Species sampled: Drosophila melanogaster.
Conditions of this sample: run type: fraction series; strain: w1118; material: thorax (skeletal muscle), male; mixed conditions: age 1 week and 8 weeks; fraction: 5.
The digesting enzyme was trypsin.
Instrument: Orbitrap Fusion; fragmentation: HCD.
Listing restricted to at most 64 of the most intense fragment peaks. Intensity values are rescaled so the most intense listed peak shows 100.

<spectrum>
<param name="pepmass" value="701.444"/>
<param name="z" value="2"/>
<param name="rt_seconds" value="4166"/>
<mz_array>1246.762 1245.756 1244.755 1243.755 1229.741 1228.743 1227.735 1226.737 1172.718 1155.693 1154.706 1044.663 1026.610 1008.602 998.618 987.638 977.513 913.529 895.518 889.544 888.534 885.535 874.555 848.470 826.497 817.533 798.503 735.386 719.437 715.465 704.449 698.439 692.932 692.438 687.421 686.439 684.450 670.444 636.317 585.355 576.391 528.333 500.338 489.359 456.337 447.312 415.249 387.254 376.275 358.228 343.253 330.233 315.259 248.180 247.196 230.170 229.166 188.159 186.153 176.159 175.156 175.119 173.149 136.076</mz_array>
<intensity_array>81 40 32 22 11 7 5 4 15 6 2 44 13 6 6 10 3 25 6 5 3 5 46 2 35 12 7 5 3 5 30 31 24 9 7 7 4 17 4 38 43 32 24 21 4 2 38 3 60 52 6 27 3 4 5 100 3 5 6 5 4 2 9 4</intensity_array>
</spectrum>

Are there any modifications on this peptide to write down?
Yes. To report: a TMT 6/10/11-plex tag on the N-terminus and a TMT 6/10/11-plex tag on K9.

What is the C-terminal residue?
Lysine, i.e. K.

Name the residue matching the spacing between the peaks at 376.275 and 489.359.
Delta = 113.084; match: leucine or isoleucine (L/I) (residue mass 113.084).

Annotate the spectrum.
230.170 = cleaved tag, 376.275 = y1, 358.228 = b1, 874.555 = y6, 1044.663 = y8, 576.391 = y3, 415.249 = b2, 585.355 = b4, 826.497 = b6, 528.333 = b3, 698.439 = b5, 704.449 = y4, 330.233 = a1, 913.529 = b7, 692.932 = precursor-NH3^2+, 500.338 = a3, 489.359 = y2, 670.444 = a5, 1026.610 = b8, 817.533 = y5, 987.638 = y7, 692.438 = precursor-H2O^2+, 687.421 = y4-NH3, 798.503 = a6, 686.439 = y4-H2O, 998.618 = a8, 895.518 = b7-H2O, 1008.602 = b8-H2O, 885.535 = a7, 387.254 = a2

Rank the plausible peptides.
[TMT6plex]-QGLGLQSLK[TMT6plex] 99%

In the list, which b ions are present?
b1, b2, b3, b4, b5, b6, b7 and b8.

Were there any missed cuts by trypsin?
No missed cleavages.

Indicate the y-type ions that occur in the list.
y1, y2, y3, y4, y5, y6, y7 and y8.

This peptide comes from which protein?
GEO09626p1 (ND-MLRQ, Q8SYJ2), residues 2 to 10.